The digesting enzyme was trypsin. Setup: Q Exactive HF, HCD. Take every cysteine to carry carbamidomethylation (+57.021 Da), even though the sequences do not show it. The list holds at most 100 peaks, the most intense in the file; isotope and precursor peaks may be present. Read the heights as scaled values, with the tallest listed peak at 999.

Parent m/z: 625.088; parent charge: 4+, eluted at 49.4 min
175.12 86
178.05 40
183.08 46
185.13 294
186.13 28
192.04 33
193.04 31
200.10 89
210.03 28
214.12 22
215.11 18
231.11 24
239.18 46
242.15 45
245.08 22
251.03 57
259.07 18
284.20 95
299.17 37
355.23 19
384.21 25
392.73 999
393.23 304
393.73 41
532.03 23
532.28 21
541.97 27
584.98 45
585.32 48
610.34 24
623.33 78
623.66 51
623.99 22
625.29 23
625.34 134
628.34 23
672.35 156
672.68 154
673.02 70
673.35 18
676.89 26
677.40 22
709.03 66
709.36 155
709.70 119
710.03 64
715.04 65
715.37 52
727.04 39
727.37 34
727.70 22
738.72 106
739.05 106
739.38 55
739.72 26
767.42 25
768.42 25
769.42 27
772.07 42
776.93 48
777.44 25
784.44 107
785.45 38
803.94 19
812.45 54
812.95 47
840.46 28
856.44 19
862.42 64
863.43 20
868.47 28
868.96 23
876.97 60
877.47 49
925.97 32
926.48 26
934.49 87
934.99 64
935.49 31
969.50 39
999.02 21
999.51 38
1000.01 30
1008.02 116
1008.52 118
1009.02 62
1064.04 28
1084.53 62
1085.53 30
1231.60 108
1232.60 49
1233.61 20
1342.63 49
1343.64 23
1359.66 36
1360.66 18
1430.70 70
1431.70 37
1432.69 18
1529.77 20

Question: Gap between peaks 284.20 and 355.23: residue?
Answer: The separation is 71.03, consistent with alanine (A) at residue mass 71.04.

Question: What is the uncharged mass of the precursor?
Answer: 2496.323 Da = 4 × (m/z − 1.00728).

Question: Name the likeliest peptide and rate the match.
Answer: LAVAQFDEAAEALRLDPNLRER, probability 0.99

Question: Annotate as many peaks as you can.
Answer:
  175.12 y1
  784.44 y6
  392.73 y6++
  676.89 y11++
  776.93 y13++
  812.45 y14++
  541.97 y14+++
  876.97 y15++
  584.98 y15+++
  934.49 y16++
  623.33 y16+++
  1008.02 y17++
  672.35 y17+++
  715.04 y18+++
  738.72 y19+++
  185.13 b2
  284.20 b3
  355.23 b4
  767.42 y6-NH3
  384.21 y6-NH3++
  803.94 y14-NH3++
  868.47 y15-NH3++
  925.97 y16-NH3++
  999.02 y17-H2O++
  999.51 y17-NH3++
  200.10 AQ internal
  242.15 AVA internal
  245.08 DE internal
  299.17 VAQ internal
  610.34 PNLRE internal
  186.13 b2 isotope
  393.23 y6++ isotope
  393.73 y6++ 2nd isotope
  585.32 y15+++ isotope
  623.66 y16+++ isotope
  623.99 y16+++ 2nd isotope
  672.68 y17+++ isotope
  673.02 y17+++ 2nd isotope
  673.35 y17+++ 3rd isotope
  677.40 y11++ isotope
  715.37 y18+++ isotope
  739.05 y19+++ isotope
  739.38 y19+++ 2nd isotope
  739.72 y19+++ 3rd isotope
  768.42 y6-NH3 isotope
  777.44 y13++ isotope
  785.45 y6 isotope
  812.95 y14++ isotope
  877.47 y15++ isotope
  926.48 y16-NH3++ isotope
  934.99 y16++ isotope
  935.49 y16++ 2nd isotope
  1000.01 y17-NH3++ isotope
  1008.52 y17++ isotope
  1009.02 y17++ 2nd isotope